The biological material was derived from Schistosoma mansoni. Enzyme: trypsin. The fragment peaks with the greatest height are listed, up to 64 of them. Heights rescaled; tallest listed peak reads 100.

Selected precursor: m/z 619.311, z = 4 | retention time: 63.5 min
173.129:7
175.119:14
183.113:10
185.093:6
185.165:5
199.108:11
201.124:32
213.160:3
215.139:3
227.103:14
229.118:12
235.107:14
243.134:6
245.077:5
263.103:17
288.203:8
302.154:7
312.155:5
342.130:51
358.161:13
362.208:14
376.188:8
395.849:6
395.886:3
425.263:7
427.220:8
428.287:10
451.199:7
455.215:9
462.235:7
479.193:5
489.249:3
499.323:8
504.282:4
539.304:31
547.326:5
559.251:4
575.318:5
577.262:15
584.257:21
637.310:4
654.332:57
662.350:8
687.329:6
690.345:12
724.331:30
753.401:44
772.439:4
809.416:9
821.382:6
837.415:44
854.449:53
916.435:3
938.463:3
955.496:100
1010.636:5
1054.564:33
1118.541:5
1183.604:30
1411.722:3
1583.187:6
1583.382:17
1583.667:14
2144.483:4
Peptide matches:
1. FDAKDFLPEDIEVTTVDNHLR: 0.99
Modifications: none
Elemental formula: C110H168N28O37
Theoretical neutral mass: 2473.2125 Da
Cleavages seen: 16 of 20
Protein match: Putative heat shock protein (G4V8X9)
Residues: 262-282
Precursor neutral mass: 2473.215 Da
Annotation: 175.119 y1+, 288.203 y2+, 425.263 y3+, 539.304 y4+, 654.332 y5+, 753.401 y6+, 854.449 y7+, 955.496 y8+, 1054.564 y9+, 1183.604 y10+, 1411.722 y12+, 263.103 b2+, 462.235 b4+, 577.262 b5+, 724.331 b6+, 837.415 b7+, 637.310 y5-NH3+, 938.463 y8-NH3+, 559.251 b5-H2O+, 235.107 a2+, 809.416 a7+, 173.129 int VT-CO, 183.113 int VT-H2O, 199.108 int PE-CO, 201.124 int VT, 215.139 int IE-CO, 227.103 int PE, 229.118 int DI, 243.134 int IE, 245.077 int ED, 342.130 int PED, 358.161 int EDI, 376.188 int DFL, 455.215 int LPED, 504.282 int KDFL, 584.257 int PEDIE